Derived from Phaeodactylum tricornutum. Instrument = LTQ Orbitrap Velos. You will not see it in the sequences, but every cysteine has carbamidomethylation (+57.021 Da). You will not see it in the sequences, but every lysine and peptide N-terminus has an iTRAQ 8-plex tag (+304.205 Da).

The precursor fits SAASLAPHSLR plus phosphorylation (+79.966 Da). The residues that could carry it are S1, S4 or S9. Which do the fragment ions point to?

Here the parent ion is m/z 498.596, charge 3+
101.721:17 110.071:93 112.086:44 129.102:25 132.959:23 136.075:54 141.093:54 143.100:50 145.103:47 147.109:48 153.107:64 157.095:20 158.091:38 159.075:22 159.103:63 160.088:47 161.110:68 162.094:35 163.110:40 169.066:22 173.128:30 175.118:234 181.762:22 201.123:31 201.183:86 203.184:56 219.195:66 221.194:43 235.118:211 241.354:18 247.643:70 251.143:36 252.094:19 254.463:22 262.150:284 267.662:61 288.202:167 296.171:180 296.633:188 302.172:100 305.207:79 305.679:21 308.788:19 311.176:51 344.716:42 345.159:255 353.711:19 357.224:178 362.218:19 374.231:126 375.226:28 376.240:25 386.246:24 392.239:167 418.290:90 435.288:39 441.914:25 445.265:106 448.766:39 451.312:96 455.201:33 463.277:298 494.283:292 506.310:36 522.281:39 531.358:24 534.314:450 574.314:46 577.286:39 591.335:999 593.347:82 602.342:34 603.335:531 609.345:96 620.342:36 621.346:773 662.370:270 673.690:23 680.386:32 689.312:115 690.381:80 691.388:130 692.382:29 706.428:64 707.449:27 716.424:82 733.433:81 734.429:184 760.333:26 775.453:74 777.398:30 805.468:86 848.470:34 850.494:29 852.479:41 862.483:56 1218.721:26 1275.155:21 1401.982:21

The site is S9, that is, SAASLAPHS(ph)LR. What is seen for y4++ at 296.633, y5++ at 345.159 and b4 at 621.346 fits S9 and does not fit S4. b2 at 463.277, b3 at 534.314 and b4 at 621.346 will fit S9 but will not fit S1.

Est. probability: 0.99
Fragment annotation:
y1	175.118
y2	288.202
y3	455.201
y4++	296.633
y5	689.312
y5++	345.159
y6	760.333
b1	392.239
b2	463.277
b3	534.314
b4	621.346
b5	734.429
b6	805.468
y1-NH3	158.091
y3-H3PO4	357.224
y4-H3PO4	494.283
y4-H3PO4++	247.643
y5-H3PO4	591.335
y5-H3PO4++	296.171
y6-H3PO4	662.370
y7-H3PO4	775.453
y8-H3PO4	862.483
b2-H2O	445.265
b4-H2O	603.335
b5-H2O	716.424
a2	435.288
a4	593.347
a5	706.428
internal AS	159.075
internal SL-CO	173.128
internal SL	201.123
internal PH	235.118
H immonium	110.071
R-NH3 immonium	112.086
tag ion	305.207